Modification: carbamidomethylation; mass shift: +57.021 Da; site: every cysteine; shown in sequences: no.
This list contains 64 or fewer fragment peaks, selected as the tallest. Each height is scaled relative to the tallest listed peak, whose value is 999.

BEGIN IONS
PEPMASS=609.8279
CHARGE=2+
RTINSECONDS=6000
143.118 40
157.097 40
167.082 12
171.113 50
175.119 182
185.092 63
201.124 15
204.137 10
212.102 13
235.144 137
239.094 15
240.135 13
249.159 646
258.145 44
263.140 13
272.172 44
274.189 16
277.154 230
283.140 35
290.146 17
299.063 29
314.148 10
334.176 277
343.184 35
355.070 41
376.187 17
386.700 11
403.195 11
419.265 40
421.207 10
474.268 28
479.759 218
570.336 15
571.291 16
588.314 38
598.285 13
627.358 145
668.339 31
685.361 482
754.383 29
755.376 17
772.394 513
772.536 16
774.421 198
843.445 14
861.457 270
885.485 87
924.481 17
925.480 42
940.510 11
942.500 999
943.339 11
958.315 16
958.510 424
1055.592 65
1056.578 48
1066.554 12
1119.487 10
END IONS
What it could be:
1. YLGLSPNALDR | very high, 99%
Monoisotopic mass: 1217.6404 Da
Precursor mass error: +0.7 ppm
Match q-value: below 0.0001
Precursor neutral mass: 1217.641 Da
Order taken from the database: A8-L9
Labelled peaks:
- 175.119: y1
- 290.146: y2
- 474.268: y4
- 588.314: y5
- 685.361: y6
- 343.184: y6^2+
- 772.394: y7
- 386.700: y7^2+
- 885.485: y8
- 942.500: y9
- 1055.592: y10
- 277.154: b2
- 334.176: b3
- 668.339: y6-NH3
- 754.383: y7-H2O
- 755.376: y7-NH3
- 924.481: y9-H2O
- 925.480: y9-NH3
- 249.159: a2
- 143.118: internal LG-CO
- 157.097: internal SP-CO
- 167.082: internal SP-H2O
- 171.113: internal LG
- 185.092: internal SP
- 201.124: internal LS
- 212.102: internal PN
- 240.135: internal GLS-H2O
- 258.145: internal GLS
- 283.140: internal PNA
Looks chimeric with: VYPSFGNLAPR (2+, m/z 610.83): b2 263.140, y2 272.172, y5 570.336, y6 627.358, y7 774.421, y8 861.457, y9 958.510

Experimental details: Experimental condition: organism: Bdellovibrio bacteriovorus; material: cells; extract: whole cell extract; method: Q Exactive, HCD, 120 min gradient. Enzymatic digestion was performed using trypsin. Peptide fragmentation: HCD.